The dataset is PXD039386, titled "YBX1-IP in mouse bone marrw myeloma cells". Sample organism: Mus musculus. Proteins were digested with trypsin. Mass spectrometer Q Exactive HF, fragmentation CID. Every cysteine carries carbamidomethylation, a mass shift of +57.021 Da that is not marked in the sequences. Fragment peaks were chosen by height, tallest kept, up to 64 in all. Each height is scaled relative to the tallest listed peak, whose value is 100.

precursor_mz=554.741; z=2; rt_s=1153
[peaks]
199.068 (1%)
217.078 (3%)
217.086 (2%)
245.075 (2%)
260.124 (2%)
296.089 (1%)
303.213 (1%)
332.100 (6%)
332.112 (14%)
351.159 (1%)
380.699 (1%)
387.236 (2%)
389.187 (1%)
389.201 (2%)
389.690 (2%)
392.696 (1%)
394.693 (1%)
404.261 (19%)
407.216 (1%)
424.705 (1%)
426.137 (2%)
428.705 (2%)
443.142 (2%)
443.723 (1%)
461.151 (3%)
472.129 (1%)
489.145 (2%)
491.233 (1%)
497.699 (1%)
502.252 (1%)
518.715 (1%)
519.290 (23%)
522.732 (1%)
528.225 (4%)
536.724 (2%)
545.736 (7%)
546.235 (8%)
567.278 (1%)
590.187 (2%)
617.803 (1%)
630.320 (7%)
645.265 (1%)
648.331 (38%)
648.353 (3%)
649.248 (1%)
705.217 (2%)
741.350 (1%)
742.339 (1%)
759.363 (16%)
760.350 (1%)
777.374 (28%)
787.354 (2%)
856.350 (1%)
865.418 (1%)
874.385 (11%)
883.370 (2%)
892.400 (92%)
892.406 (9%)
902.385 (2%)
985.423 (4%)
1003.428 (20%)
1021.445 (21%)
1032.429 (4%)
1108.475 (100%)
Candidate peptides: {"SEDEEDTKR": "99%"}
Modified residues: none; Formula: C42H69N13O22; Calculated mass: 1107.4680 Da; Share of listed intensity explained: 85%; From protein: Eukaryotic translation initiation factor 3 subunit C (Eif3c, Q8R1B4); Protein's organism: Mus musculus; Peptide ends: one end was not made by the enzyme
Fragment assignments: 303.213: y_2, 404.261: y_3, 519.290: y_4, 648.331: y_5, 777.374: y_6, 389.187: y_6²⁺, 892.400: y_7, 1021.445: y_8, 217.078: b_2, 332.112: b_3, 461.151: b_4, 590.187: b_5, 705.217: b_6, 387.236: y_3-NH3, 630.320: y_5-H2O, 759.363: y_6-H2O, 760.350: y_6-NH3, 874.385: y_7-H2O, 1003.428: y_8-H2O, 199.068: b_2-H2O, 443.142: b_4-H2O, 545.736: precursor-H2O²⁺, 546.235: precursor-NH3²⁺, 1108.475: precursor, 245.075: ED internal, 489.145: DEED internal